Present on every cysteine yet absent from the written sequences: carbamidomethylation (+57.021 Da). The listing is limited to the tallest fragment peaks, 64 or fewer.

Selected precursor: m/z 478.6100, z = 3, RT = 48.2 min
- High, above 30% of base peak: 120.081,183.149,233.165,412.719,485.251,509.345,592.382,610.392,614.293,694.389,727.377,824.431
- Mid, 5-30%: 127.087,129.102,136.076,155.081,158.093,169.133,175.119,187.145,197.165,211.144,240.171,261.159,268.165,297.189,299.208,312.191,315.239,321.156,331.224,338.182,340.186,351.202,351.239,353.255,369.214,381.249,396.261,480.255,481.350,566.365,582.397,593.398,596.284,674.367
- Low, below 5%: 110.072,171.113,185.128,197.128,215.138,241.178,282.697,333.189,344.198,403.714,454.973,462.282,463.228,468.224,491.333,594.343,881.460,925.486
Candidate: KIGPITPLEFYR
Confidence: very high
Could also be: n/a
Formula: C69H108N16O17
Share of listed intensity explained: 76%
Cleavages seen: 9 of 11
From protein: Bleomycin hydrolase (BLMH, Q13867)
Taxon: Homo sapiens
Observed mass: 1432.808 Da
Annotation: 120.08 immonium F; 127.09 int. GP-CO; 136.08 immonium Y; 155.08 int. GP; 158.09 y1-NH3; 171.11 int. IG; 175.12 y1; 183.15 int. PI-CO; 187.15 int. IT-CO; 197.13 int. IT-H2O; 211.14 int. PI; 215.14 int. IT; 268.17 int. IGP; 297.19 b6-NH3^2; 299.21 b3; 312.19 int. PIT; 321.16 y2-NH3; 338.18 y2; 340.19 int. PLE; 369.21 int. GPIT; 381.25 int. IGPI; 396.26 b4; 403.71 y6-H2O^2; 412.72 y6^2; 468.22 y3-NH3; 481.35 a5; 485.25 y3; 491.33 b5-H2O; 509.35 b5; 582.40 a6; 592.38 b6-H2O; 596.28 y4-H2O; 610.39 b6; 614.29 y4; 727.38 y5; 824.43 y6; 925.49 y7

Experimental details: The sample was sourced from Homo sapiens. Method used for fragmentation: HCD.